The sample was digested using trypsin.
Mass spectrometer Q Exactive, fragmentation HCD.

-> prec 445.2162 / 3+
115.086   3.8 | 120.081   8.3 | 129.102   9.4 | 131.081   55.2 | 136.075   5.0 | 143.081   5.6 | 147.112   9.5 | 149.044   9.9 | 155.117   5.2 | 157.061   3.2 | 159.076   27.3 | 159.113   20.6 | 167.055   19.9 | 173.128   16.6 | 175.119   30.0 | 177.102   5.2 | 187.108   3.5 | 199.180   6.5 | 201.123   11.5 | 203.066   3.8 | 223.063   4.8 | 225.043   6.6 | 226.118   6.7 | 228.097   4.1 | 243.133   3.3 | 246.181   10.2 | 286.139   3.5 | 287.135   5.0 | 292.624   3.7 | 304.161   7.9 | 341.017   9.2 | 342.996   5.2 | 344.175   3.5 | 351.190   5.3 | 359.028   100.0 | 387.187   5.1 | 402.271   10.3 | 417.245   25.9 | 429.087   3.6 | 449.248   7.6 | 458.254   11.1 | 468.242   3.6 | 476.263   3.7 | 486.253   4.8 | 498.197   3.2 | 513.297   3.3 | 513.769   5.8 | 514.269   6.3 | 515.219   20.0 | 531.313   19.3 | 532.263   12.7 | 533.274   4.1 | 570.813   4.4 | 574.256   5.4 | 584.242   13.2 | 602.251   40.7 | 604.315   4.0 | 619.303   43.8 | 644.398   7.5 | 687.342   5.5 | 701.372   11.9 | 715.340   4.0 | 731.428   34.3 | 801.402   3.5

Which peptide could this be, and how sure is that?
QRDDSISDIER
P(correct): 99%

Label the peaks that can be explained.
* 175.119 = y(1)
* 304.161 = y(2)
* 417.245 = y(3)
* 619.303 = y(5)
* 515.219 = b(4)
* 602.251 = b(5)
* 715.340 = b(6)
* 287.135 = y(2)-NH3
* 801.402 = y(7)-H2O
* 498.197 = b(4)-NH3
* 584.242 = b(5)-H2O
* 292.624 = b(5)-H2O++
* 574.256 = a(5)
* 687.342 = a(6)

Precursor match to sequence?
Since the calculated m/z is 445.2163, the error works out to -0.2 ppm.